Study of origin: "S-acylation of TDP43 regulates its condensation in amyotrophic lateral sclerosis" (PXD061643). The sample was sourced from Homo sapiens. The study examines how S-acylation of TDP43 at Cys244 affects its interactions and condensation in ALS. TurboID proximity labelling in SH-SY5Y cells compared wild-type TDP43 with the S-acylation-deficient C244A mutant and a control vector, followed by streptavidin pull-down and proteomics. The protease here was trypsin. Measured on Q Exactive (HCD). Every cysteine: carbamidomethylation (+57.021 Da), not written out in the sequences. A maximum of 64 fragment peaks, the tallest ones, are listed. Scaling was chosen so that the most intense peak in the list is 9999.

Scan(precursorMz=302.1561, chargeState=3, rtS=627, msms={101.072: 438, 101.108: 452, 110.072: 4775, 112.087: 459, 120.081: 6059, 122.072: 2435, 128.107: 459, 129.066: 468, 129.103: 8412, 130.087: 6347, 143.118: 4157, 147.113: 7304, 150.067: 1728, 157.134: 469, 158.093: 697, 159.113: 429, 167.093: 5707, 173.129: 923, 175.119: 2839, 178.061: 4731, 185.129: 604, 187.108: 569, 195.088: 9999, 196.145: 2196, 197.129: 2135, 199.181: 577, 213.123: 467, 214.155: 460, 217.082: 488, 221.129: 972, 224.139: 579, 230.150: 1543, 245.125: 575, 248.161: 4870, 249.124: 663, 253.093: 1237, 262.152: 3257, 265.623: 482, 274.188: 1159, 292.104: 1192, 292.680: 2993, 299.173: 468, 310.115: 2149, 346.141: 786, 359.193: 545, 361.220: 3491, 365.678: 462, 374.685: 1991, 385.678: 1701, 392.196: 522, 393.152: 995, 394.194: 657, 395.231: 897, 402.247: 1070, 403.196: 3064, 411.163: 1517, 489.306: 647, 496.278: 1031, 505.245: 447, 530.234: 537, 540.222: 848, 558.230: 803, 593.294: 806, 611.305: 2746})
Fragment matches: y(1) at 147.113, y(2) at 248.161, y(3) at 395.231, y(4) at 496.278, y(5) at 611.305, y(6)++ at 374.685, y(7)++ at 403.196, y(1)-NH3 at 130.087, y(2)-H2O at 230.150, y(5)-H2O at 593.294, y(6)-H2O++ at 365.678, y(7)-H2O++ at 394.194, a(2) at 129.103, internal GH-CO at 167.093, internal GH at 195.088, internal DT at 217.082, internal TF-CO at 221.129, internal TF at 249.124, internal HD at 253.093, internal GHD at 310.115, internal GHDT at 411.163, K immonium at 101.108, H immonium at 110.072, F immonium at 120.081
Likeliest peptide: VGHDTFTK 99%
Formula: C40H61N11O13; Mass error: +1.6 ppm; Explained intensity: 60%; Bonds covered: 7 of 7; Protein: Streptavidin (P22629); Protein positions: 149-156; Protein's organism: Streptomyces avidinii; Neutral mass: 903.446 Da; Cleavage: one end was not made by the enzyme